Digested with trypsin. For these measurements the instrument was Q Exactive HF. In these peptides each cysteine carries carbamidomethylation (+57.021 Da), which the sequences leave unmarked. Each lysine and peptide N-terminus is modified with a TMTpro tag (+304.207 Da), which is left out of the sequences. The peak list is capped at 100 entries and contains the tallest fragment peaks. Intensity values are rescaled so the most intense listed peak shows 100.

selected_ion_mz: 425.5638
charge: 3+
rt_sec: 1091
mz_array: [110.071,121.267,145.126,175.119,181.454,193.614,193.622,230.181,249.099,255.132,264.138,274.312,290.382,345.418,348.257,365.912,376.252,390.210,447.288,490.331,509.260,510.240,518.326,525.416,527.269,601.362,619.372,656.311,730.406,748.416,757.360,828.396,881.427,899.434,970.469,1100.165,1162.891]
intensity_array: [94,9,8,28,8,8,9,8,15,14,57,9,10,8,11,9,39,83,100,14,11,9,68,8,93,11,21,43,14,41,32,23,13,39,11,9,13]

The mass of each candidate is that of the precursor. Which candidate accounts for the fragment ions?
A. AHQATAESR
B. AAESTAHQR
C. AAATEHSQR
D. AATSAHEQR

C
b and y ions matched to peaks: 3 for A, 5 for B, 13 for C and 5 for D.

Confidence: confident
Labelled peaks: imm(H) (110.071), y1 (175.119), y4-H2O 2+ (255.132), y4 2+ (264.138), a1 (348.257), b1 (376.252), y3 (390.210), b2 (447.288), a3 (490.331), y4-H2O (509.260), y4-NH3 (510.240), b3 (518.326), y4 (527.269), b4-H2O (601.362), b4 (619.372), y5 (656.311), b5-H2O (730.406), b5 (748.416), y6 (757.360), y7 (828.396), y8-H2O (881.427), y8 (899.434)